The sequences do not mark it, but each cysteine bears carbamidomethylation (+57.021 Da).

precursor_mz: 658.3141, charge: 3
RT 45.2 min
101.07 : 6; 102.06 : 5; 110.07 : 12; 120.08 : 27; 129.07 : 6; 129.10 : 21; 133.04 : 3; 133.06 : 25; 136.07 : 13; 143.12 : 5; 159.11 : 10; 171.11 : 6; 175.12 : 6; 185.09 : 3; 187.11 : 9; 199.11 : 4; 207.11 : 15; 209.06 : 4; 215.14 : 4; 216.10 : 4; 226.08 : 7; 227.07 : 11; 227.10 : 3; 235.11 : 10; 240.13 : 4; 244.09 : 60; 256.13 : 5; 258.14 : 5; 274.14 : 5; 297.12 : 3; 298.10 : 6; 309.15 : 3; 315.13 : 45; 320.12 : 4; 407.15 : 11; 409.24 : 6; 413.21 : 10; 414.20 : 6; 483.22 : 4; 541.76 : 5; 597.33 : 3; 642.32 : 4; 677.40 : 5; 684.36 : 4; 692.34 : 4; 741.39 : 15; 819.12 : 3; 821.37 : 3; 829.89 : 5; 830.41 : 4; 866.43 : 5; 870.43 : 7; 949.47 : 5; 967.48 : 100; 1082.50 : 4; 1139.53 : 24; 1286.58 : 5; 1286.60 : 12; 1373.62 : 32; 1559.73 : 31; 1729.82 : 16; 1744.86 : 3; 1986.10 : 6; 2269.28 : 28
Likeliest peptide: DQAVSVSFGDPEGSALHEK
P(correct): 99%
Mods: none; Formula: C84H129N23O32; Monoisotopic mass: 1971.9174 Da; Precursor error: +1.6 ppm; Measured neutral mass: 1971.920 Da; Order not fixed by the main ion series: D1-Q2, S5-V6, A15-L16, H17-K19
Fragment annotation:
101.07 : 6 (imm(Q)); 102.06 : 5 (imm(E)); 110.07 : 12 (imm(H)); 120.08 : 27 (imm(F)); 129.07 : 6 (?); 129.10 : 21 (y_1-H2O); 133.04 : 3 (?); 133.06 : 25 (?); 136.07 : 13 (?); 143.12 : 5 (internal-AV-CO); 159.11 : 10 (internal-VS-CO); 171.11 : 6 (internal-AV); 175.12 : 6 (?); 185.09 : 3 (?); 187.11 : 9 (internal-VS); 199.11 : 4 (internal-PE-CO); 207.11 : 15 (y_3(2+)); 209.06 : 4 (?); 215.14 : 4 (?); 216.10 : 4 (a_2); 226.08 : 7 (b_2-H2O); 227.07 : 11 (b_2-NH3); 227.10 : 3 (internal-PE); 235.11 : 10 (internal-SF); 240.13 : 4 (?); 244.09 : 60 (b_2); 256.13 : 5 (internal-SVS-H2O); 258.14 : 5 (y_2-H2O); 274.14 : 5 (internal-SVS); 297.12 : 3 (b_3-H2O); 298.10 : 6 (b_3-NH3); 309.15 : 3 (?); 315.13 : 45 (b_3); 320.12 : 4 (internal-FGD); 407.15 : 11 (internal-SFGD); 409.24 : 6 (?); 413.21 : 10 (y_3); 414.20 : 6 (b_4); 483.22 : 4 (b_5-H2O); 541.76 : 5 (y_10(2+)); 597.33 : 3 (y_5); 642.32 : 4 (?); 677.40 : 5 (?); 684.36 : 4 (y_6); 692.34 : 4 (?); 741.39 : 15 (y_7); 819.12 : 3 (?); 821.37 : 3 (?); 829.89 : 5 (?); 830.41 : 4 (?); 866.43 : 5 (?); 870.43 : 7 (y_8); 949.47 : 5 (y_9-H2O); 967.48 : 100 (y_9); 1082.50 : 4 (y_10); 1139.53 : 24 (y_11); 1286.58 : 5 (?); 1286.60 : 12 (y_12); 1373.62 : 32 (y_13); 1559.73 : 31 (y_15); 1729.82 : 16 (y_17); 1744.86 : 3 (?); 1986.10 : 6 (?); 2269.28 : 28 (?)

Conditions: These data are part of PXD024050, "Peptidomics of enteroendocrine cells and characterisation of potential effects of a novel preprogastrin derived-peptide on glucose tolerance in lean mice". Organism: Mus musculus. Enzyme field: none; sample not digested. Data acquired on Q Exactive.